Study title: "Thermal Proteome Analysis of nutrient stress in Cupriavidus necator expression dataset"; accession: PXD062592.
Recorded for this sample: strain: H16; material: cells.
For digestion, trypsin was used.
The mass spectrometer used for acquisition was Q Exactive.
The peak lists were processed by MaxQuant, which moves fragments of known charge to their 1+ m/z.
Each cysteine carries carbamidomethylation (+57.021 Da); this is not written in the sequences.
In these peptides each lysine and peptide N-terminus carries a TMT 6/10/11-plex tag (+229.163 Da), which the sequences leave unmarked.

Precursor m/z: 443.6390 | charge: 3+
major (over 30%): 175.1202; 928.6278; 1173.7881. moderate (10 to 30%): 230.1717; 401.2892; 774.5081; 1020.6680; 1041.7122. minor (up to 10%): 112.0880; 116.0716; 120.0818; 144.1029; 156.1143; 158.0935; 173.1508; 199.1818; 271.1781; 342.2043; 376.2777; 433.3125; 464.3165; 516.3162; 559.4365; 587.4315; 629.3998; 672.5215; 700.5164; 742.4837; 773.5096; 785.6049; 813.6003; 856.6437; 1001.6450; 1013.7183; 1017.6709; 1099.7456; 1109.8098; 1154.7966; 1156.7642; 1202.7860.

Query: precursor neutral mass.
Neutral mass = 3 × (m/z − 1.00728) = 1327.895 Da.

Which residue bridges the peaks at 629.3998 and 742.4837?
Difference 113.0839, in line with leucine or isoleucine (L/I) (residue mass 113.0841).

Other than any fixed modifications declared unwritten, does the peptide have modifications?
The answer is no.

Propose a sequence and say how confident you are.
KLLDILR
Confidence: fairly high, 90%
Runners-up: KLLDLLR - very low, 5%

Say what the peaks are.
- imm R-NH3, 112.0880
- y1-NH3, 158.0935
- y1, 175.1202
- tag ion, 230.1717
- y2-NH3, 271.1781
- internal-LLD, 342.2043
- y3, 401.2892
- y4, 516.3162
- a1, 559.4365
- b1, 587.4315
- y5, 629.3998
- a2, 672.5215
- b2, 700.5164
- y6, 742.4837
- a3, 785.6049
- b3, 813.6003
- b4, 928.6278
- a5, 1013.7183
- b5, 1041.7122
- b6, 1154.7966

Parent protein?
Beta sliding clamp (dnaN, Q0KFR7), residues 75 to 81 (not unique: other genes encoding it, 1).